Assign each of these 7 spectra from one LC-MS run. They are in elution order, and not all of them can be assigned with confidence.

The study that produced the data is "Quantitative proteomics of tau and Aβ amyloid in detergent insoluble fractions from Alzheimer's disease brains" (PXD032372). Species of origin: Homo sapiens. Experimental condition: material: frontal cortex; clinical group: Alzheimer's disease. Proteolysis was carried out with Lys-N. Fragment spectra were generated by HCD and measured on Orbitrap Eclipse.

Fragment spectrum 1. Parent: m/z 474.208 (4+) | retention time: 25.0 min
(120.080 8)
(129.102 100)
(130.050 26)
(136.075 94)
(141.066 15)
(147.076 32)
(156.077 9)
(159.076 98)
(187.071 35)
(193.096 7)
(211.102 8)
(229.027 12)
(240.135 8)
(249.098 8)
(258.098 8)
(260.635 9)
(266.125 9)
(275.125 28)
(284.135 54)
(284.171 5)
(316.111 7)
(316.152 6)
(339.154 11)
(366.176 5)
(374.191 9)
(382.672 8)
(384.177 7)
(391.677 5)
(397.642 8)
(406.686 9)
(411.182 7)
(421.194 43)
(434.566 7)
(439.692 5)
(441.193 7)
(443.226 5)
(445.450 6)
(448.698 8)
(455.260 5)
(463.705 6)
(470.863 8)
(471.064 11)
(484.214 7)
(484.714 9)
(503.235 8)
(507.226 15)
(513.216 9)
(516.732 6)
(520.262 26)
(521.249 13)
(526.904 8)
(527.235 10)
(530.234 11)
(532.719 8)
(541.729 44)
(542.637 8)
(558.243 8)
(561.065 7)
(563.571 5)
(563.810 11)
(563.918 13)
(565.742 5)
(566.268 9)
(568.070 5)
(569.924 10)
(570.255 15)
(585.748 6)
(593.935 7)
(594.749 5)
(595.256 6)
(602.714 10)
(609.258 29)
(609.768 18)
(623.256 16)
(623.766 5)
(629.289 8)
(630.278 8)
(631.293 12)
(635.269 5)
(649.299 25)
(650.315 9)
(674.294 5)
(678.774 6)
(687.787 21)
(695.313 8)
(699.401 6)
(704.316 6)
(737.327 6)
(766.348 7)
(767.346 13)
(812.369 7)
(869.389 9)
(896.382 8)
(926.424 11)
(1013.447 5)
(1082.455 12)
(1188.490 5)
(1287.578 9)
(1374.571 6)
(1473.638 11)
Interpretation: KSWED(cam)NQQGDEALDTT
Confidence: 15%
Runners-up: KSWE(cam)DNQQGDEALDTT (prob. 10%); KSWEDNQQGDE(cam)ALDTT (prob. 5%)
These differ only in where the modification sits.
Measured neutral mass: 1892.803 Da
Peak identities (best match):
520.262	y5
649.299	y6
565.742	b9^2
623.256	b10^2
1374.571	b11
687.787	b11^2
631.293	y6-H2O
193.096	b3-NH3^2
678.774	b11-H2O^2

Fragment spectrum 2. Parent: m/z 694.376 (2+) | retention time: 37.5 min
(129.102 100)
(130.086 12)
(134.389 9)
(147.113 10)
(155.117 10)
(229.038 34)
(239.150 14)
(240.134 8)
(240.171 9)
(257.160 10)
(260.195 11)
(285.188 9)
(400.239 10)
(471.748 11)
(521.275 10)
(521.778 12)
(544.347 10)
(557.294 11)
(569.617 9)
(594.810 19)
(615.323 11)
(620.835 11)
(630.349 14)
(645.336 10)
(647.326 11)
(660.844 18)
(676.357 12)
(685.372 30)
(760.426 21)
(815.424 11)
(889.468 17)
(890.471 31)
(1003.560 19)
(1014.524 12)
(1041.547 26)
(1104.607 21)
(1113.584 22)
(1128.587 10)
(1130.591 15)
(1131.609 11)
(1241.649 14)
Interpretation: KQQ(deam)IESEVANLK
Confidence: 80%
Runners-up: KQQIESEVANLK selected as M+1 (prob. 15%)
Deamidation and a 13C precursor both add about 1 Da.
Measured neutral mass: 1386.737 Da
Peak identities (best match):
147.113	y1
260.195	y2
544.347	y5
760.426	y7
889.468	y8
1131.609	y10
257.160	b2
1014.524	b9
1241.649	b11
129.102	y1-H2O
130.086	y1-NH3
1113.584	y10-H2O
557.294	y10-H2O^2
239.150	b2-H2O
240.134	b2-NH3
685.372	parent-H2O^2

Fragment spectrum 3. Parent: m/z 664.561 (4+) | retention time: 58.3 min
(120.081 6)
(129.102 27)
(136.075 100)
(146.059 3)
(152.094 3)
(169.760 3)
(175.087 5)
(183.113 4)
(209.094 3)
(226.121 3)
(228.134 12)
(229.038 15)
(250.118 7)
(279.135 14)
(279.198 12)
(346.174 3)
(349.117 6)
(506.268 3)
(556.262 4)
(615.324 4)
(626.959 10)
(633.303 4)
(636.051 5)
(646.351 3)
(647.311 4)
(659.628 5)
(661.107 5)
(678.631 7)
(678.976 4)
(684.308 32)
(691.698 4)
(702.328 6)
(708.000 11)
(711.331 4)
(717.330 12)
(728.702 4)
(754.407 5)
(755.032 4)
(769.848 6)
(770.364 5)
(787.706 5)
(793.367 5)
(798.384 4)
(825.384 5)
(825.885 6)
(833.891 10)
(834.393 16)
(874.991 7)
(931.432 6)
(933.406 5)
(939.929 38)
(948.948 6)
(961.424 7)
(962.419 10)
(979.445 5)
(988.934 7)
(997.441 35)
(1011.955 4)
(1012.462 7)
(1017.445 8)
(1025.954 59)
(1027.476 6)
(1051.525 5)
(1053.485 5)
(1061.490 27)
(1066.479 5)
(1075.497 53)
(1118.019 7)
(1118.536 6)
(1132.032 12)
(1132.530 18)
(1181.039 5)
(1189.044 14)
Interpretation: KNDVC(cam)RPGRYYEQPDN(deam)GVLNYP
Confidence: 85%
Runners-up: none
Chemical formula: C115H171N33O38S | Share of listed intensity explained: 63% | Measured neutral mass: 2654.215 Da
Peak identities:
279.135	y2
506.268	y4
769.848	b12^2
833.891	b13^2
556.262	b13^3
939.929	b15^2
626.959	b15^3
997.441	b16^2
1025.954	b17^2
684.308	b17^3
1075.497	b18^2
717.330	b18^3
1132.032	b19^2
755.032	b19^3
1189.044	b20^2
933.406	y16-NH3^2
226.121	b2-NH3
825.384	b13-NH3^2
931.432	b15-NH3^2
988.934	b16-NH3^2
1017.445	b17-NH3^2
1066.479	b18-H2O^2
228.134	int(LN)
136.075	Imm-Y
825.885	b13-NH3^2 isotope
834.393	b13^2 isotope
1132.530	b19^2 isotope

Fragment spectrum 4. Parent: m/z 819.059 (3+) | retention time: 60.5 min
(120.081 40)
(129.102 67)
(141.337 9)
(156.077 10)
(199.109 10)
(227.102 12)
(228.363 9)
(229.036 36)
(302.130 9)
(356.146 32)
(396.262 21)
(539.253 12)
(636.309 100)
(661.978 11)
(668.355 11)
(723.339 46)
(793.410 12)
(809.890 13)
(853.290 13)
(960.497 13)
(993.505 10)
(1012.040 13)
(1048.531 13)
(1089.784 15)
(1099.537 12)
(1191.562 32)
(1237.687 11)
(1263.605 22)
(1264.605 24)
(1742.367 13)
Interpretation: KAPVPSTC(cam)SSTFPEELSPPSHQA selected as M+1
Confidence: 90%
Runners-up: none
Chemical formula: C106H164N28O37S | Share of listed intensity explained: 56% | Measured neutral mass: 2454.155 Da (M+1 peak)
Peak identities:
539.253	y5
636.309	y6
723.339	y7
1191.562	y11
396.262	b4
1263.605	b12
809.890	b15^2
199.109	int(PE-CO)
227.102	int(PE)
356.146	int(PEE)
120.081	Imm-F
1264.605	b12 isotope

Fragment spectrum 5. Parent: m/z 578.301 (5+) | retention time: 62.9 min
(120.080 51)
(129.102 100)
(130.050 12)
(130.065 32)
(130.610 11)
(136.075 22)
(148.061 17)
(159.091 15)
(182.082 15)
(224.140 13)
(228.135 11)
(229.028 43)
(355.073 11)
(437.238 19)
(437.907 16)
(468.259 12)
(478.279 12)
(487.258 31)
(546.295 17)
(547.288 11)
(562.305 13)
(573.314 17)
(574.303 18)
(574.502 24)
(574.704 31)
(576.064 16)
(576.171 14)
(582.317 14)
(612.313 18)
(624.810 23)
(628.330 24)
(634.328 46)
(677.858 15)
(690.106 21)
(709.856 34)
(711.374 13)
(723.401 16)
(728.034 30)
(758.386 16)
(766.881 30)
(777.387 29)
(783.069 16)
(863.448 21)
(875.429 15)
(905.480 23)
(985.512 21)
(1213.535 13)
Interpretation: KFTGIKHEWQVNGLDDIKDRSTLGE selected as M+1
Confidence: 90%
Runners-up: none
Chemical formula: C127H200N36O41 | Share of listed intensity explained: 31% | Measured neutral mass: 2886.469 Da (M+1 peak)
Peak identities:
148.061	y1
777.387	y7
905.480	y8
624.810	y11^2
709.856	y13^2
766.881	y14^2
628.330	b10^2
677.858	b11^2
130.050	y1-H2O
574.502	parent-H2O^5
574.704	parent-NH3^5
120.080	Imm-F
159.091	Imm-W

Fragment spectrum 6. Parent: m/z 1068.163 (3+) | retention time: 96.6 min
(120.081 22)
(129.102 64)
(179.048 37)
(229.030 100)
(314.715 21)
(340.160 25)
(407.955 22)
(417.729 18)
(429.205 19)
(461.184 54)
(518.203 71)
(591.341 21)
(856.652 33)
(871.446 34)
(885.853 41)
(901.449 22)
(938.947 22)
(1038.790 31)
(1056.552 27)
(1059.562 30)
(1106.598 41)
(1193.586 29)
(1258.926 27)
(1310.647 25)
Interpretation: KVDLAQRLQEALDAEM(ox)LEDEAGGGGAGPGGAC(cam) selected as M+1
Confidence: 55%
Runners-up: none
Measured neutral mass: 3201.467 Da (M+1 peak)
Peak identities:
179.048	y1
461.184	y5
518.203	y6
591.341	b10^2

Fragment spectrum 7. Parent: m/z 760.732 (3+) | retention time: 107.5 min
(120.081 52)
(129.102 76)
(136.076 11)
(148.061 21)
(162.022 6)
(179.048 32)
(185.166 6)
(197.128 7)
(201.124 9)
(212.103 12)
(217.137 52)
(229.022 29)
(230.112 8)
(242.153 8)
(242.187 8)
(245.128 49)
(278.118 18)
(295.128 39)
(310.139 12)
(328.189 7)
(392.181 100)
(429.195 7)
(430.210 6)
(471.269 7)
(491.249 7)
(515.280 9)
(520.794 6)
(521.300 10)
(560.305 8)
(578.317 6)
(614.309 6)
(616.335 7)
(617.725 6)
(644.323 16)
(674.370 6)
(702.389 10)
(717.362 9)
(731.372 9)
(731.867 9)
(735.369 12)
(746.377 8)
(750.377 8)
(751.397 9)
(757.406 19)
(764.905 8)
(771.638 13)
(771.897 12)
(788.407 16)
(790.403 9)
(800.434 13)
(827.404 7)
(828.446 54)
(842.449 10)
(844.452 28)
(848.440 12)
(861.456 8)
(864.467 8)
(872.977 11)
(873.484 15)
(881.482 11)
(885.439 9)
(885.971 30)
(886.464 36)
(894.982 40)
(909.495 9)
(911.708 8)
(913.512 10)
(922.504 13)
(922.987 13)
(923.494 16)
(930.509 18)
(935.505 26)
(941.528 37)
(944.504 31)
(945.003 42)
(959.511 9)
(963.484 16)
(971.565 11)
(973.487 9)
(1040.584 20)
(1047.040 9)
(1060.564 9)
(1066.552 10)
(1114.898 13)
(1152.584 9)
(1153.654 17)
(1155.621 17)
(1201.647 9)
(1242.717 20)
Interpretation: KLC(cam)WFLDEAAARLLTVPFE selected as M+1
Confidence: 99%
Runners-up: none
Chemical formula: C107H163N25O28S | Share of listed intensity explained: 37% | Measured neutral mass: 2279.174 Da (M+1 peak)
Peak identities:
148.061	y1
295.128	y2
392.181	y3
491.249	y4
242.187	b2
735.369	b5
848.440	b6
963.484	b7
731.372	b12^2
844.452	b14^2
894.982	b15^2
944.504	b16^2
1066.552	b18^2
717.362	b5-H2O
644.323	b11-H2O^2
885.971	b15-H2O^2
886.464	b15-NH3^2
935.505	b16-H2O^2
429.195	int(LDEA)
120.081	Imm-F
731.867	b12^2 isotope
945.003	b16^2 isotope